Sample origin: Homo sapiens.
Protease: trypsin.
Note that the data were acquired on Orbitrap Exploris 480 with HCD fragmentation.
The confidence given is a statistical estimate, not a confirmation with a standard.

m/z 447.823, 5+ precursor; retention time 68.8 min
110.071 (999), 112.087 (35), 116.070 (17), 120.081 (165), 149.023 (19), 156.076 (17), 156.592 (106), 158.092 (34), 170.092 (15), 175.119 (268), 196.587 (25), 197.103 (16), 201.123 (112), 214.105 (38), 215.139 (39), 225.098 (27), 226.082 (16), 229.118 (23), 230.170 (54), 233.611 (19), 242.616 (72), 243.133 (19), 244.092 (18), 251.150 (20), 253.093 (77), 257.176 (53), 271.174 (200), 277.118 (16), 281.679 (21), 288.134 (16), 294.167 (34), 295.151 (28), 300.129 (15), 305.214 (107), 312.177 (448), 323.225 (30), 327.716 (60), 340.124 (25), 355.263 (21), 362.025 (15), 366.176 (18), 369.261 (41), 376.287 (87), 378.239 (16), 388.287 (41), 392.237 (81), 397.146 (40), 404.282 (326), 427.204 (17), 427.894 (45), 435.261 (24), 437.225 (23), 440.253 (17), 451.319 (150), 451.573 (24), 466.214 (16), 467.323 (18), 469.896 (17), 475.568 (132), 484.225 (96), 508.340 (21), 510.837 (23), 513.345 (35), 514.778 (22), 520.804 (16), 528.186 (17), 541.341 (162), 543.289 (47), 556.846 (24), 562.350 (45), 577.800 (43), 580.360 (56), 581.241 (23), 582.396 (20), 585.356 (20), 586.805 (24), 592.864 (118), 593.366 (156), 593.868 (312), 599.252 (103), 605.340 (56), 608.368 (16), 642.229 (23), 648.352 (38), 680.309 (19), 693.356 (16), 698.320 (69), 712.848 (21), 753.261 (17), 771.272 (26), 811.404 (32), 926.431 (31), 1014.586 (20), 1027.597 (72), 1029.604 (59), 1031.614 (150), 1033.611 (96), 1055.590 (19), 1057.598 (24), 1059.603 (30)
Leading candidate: [+304.2071]-VHLENMGSHDIVDGN[+0.9840]HR
ID confidence: confident
Modified residues: a TMTpro tag on the N-terminus and deamidation on N15
Elemental formula: C87[13C]7H148N28[15N]2O31S
Calculated monoisotopic mass: 2234.0823 Da
Backbone bonds with an ion: 15 of 16
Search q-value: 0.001
Stretches of unproven order: N5-M6
Fragment matches: [(175.119, "y1 +R"), (312.177, "y2 +H"), (156.592, "y2^2"), (427.204, "y3 +N[+0.9840]"), (214.105, "y3^2"), (484.225, "y4 +G"), (242.616, "y4^2"), (599.252, "y5 +D"), (300.129, "y5^2"), (698.320, "y6 +V"), (811.404, "y7 +I"), (926.431, "y8 +D"), (404.282, "b1 +[+304.2071]-V"), (541.341, "b2 +H"), (271.174, "b2^2"), (327.716, "b3^2 +L"), (392.237, "b4^2 +E"), (514.778, "b6^2 +NM"), (543.289, "b7^2 +G"), (586.805, "b8^2 +S"), (437.225, "b9^3 +H"), (712.848, "b10^2 +D"), (475.568, "b10^3"), (158.092, "y1-NH3"), (294.167, "y2-H2O"), (295.151, "y2-NH3"), (466.214, "y4-H2O"), (581.241, "y5-H2O"), (680.309, "y6-H2O"), (440.253, "b5-H2O^2"), (577.800, "b8-H2O^2"), (376.287, "a1"), (513.345, "a2"), (197.103, "int(SH-CO)"), (201.123, "int(DI-CO)"), (215.139, "int(LE-CO)"), (225.098, "int(SH)"), (226.082, "int(EN-H2O)"), (229.118, "int(DI)"), (243.133, "int(LE)"), (244.092, "int(EN)"), (251.150, "int(HL)"), (253.093, "int(HD)"), (340.124, "int(SHD)"), (366.176, "int(HDI)"), (397.146, "int(GSHD)"), (110.071, "immonium H"), (112.087, "immonium R-NH3"), (305.214, "intact tag")]